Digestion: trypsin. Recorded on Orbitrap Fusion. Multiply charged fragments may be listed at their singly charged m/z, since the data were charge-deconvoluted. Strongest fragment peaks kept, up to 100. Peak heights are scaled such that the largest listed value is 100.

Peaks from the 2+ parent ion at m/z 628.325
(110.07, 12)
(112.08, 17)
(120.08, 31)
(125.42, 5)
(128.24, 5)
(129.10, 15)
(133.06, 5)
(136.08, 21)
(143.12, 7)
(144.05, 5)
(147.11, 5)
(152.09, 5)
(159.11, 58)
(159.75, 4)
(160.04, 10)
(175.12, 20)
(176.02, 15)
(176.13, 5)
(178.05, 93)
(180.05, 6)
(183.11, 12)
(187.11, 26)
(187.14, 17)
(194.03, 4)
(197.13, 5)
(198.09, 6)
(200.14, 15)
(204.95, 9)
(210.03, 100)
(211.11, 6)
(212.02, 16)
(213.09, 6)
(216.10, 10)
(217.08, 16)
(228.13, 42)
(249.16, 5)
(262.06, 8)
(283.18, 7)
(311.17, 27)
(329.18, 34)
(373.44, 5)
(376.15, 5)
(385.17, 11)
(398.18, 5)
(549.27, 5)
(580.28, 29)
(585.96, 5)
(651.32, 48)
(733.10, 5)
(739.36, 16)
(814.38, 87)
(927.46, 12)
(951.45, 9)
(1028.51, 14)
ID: INTLYAGGSFGR (prob. 0.99)
Share of listed intensity explained: 40%
Bonds covered: 6 of 11
Neutral mass: 1254.635 Da
Residues whose order the peaks leave open: I1-N2, G7-G11
Fragment annotation: imm F = 120.08 | imm Y = 136.08 | y1 = 175.12 | a2 = 200.14 | b2-NH3 = 211.11 | b2 = 228.13 | b3-H2O = 311.17 | b3 = 329.18 | y6 = 580.28 | y7 = 651.32 | y8 = 814.38 | y9 = 927.46 | y10 = 1028.51